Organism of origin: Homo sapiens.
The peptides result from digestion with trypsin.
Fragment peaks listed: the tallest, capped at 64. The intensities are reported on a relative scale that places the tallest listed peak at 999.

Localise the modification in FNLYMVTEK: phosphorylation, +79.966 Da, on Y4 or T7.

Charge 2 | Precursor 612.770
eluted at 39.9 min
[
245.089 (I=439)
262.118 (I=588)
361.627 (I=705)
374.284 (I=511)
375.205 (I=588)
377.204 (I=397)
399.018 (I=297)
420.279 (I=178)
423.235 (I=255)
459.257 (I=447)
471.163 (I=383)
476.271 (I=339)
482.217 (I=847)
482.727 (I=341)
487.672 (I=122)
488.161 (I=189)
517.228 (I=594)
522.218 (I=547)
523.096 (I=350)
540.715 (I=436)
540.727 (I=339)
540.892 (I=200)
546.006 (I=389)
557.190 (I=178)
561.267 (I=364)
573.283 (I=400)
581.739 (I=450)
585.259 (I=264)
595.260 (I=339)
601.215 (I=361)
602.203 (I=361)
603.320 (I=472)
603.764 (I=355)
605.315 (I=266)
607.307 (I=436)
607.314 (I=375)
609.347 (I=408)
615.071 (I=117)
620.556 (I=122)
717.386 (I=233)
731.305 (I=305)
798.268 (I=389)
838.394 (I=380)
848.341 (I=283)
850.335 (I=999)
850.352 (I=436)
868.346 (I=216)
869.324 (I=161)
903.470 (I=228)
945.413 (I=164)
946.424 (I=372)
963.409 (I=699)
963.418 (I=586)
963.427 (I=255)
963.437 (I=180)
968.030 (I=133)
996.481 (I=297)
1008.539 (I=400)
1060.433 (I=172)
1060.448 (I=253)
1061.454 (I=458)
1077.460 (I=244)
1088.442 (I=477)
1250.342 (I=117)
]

FNLY(+79.97)MVTEK, with Y4 as the site. Ion evidence (y3 at 377.204, y4 at 476.271 and y5 at 607.314) fits Y4, not T7.

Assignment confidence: fairly confident, 90%
Identified fragments: 377.204 is y3; 476.271 is y4; 607.314 is y5; 850.335 is y6; 963.427 is y7; 482.217 is y7(2+); 1077.460 is y8; 262.118 is b2; 375.205 is b3; 848.341 is b6; 945.413 is y7-H2O; 1060.448 is y8-NH3; 245.089 is b2-NH3; 601.215 is b4-NH3; 1060.433 is b8-H2O; 603.764 is p-H2O(2+); 471.163 is internal-NLY(+79.97); 488.161 is internal-LY(+79.97)M; 602.203 is internal-NLY(+79.97)M